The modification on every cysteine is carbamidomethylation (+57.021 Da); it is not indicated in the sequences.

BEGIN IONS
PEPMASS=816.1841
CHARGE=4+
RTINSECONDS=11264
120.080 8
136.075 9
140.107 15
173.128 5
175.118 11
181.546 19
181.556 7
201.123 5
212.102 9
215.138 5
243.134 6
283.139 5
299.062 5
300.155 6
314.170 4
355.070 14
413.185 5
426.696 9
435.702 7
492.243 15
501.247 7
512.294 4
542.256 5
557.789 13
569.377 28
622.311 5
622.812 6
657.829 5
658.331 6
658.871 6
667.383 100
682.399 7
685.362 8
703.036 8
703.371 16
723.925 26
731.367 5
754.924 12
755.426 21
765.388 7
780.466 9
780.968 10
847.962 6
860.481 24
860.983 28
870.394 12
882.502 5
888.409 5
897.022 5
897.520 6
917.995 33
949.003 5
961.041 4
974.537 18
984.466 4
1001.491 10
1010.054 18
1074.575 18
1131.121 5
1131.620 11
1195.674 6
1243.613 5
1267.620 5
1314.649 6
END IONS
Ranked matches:
  (+56.03)-KDGNASGTTLLEALDCILPPTRPTDK(+56.03)PLR: 50%
  K(+56.03)DGNASGTTLLEALDCILPPTRPTDK(+56.03)PLR: 25%
Positional isomers that this scan does not fully resolve.
Neutral mass: 3260.707 Da
Peak annotations (best match): 175.118: y1, 569.377: y4, 882.502: y7, 667.383: y11²⁺, 723.925: y12²⁺, 780.466: y13²⁺, 860.481: y14²⁺, 917.995: y15²⁺, 974.537: y16²⁺, 1010.054: y17²⁺, 1074.575: y18²⁺, 1131.121: y19²⁺, 300.155: b2, 542.256: b5, 888.409: b9, 1001.491: b10, 501.247: b10²⁺, 557.789: b11²⁺, 1243.613: b12, 622.311: b12²⁺, 1314.649: b13, 657.829: b13²⁺, 658.871: y11-NH3²⁺, 870.394: b9-H2O, 435.702: b9-H2O²⁺, 984.466: b10-NH3, 492.243: b10-H2O²⁺, 215.138: internal-TL, 243.134: internal-LE, 314.170: internal-LEA, 622.812: b12²⁺ iso1, 658.331: b13²⁺ iso1, 780.968: y13²⁺ iso1, 860.983: y14²⁺ iso1, 1131.620: y19²⁺ iso1

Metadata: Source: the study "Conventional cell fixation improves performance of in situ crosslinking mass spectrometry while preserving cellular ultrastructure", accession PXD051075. Species listed for the study: Escherichia coli and Homo sapiens. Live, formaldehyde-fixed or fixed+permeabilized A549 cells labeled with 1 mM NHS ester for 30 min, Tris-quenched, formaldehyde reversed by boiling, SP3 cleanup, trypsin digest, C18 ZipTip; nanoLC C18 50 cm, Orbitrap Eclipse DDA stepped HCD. The sample: strain: A549; material: cells; treatment: no fixation; dose: 1 mM labeling reagent; time: 30 min labeling; medium: Ham's F-12K with 10% FBS. For digestion, trypsin was used. Spectra from Orbitrap Eclipse, fragmentation method HCD.